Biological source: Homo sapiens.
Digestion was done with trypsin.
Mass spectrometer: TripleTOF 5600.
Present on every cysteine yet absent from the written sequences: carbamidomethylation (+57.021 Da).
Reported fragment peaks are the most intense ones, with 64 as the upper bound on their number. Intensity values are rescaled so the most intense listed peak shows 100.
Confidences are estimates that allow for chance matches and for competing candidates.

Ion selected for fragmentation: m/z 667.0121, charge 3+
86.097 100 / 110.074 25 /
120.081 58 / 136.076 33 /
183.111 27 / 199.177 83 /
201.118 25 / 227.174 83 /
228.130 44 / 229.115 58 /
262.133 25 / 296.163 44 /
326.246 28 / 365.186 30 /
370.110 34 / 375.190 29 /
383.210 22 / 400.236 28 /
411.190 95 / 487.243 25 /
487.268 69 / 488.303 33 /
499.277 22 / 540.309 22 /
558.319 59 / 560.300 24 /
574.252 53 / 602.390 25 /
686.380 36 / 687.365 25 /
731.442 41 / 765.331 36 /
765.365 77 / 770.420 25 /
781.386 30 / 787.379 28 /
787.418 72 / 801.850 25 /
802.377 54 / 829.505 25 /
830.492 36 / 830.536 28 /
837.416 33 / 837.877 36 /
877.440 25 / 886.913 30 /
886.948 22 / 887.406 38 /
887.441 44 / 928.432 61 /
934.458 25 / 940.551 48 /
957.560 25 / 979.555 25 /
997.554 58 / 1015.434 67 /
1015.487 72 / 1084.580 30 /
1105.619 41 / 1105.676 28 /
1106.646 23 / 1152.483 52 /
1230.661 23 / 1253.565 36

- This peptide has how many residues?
  It contains 18 residues.

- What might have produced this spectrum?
  (-17.03)-QALDYVELSPLTQASPQR
Match confidence: 0.99

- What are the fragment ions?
  86.097 Imm-L/I, 136.076 Imm-Y, 296.163 b(3), 383.210 y(3)-NH3, 400.236 y(3), 411.190 b(4), 487.268 y(4), 499.277 y(9)^2, 574.252 b(5), 787.418 y(7), 802.377 b(7), 979.555 y(9)-H2O, 997.554 y(9), 1084.580 y(10)